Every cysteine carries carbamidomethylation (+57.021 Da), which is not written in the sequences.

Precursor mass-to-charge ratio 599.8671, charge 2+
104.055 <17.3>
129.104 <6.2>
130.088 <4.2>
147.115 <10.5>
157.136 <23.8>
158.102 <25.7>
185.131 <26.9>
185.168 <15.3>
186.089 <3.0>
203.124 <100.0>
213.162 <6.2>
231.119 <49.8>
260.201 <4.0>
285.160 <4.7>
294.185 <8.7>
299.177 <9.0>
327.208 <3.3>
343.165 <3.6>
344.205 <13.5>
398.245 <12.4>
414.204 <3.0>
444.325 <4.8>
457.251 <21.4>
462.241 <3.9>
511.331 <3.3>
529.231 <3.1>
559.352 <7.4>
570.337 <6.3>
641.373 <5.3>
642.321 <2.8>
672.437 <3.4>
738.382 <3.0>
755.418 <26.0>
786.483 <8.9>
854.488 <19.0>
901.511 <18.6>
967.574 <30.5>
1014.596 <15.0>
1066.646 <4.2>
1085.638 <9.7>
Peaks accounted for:
ion	m/z
b2	185.131
a2	157.136
y8	901.511
y9	1014.596
y1	147.115
y10	1085.638
y7	786.483
y5	559.352
y1-H2O	129.104
y4	444.325
y1-NH3	130.088
y2	260.201
int. LDN	343.165
y6	672.437
int. ALDN	414.204
b7-NH3	738.382
Putative peptide: IALDNIDAIIK
Estimated confidence: secure, 99%
Alternative assignments: none found
Mods: none
Formula: C54H95N13O17
Mass error: +19.0 ppm
Intensity explained: 28%
Bonds covered: 9 of 10
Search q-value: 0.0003
Source protein: DNA gyrase subunit A (gyrA, A0A2X0Q2P5)
Position in protein: 385-395

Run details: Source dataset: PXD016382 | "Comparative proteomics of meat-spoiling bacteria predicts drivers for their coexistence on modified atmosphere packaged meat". The digest was prepared with trypsin. Setup: Q Exactive HF-X, HCD.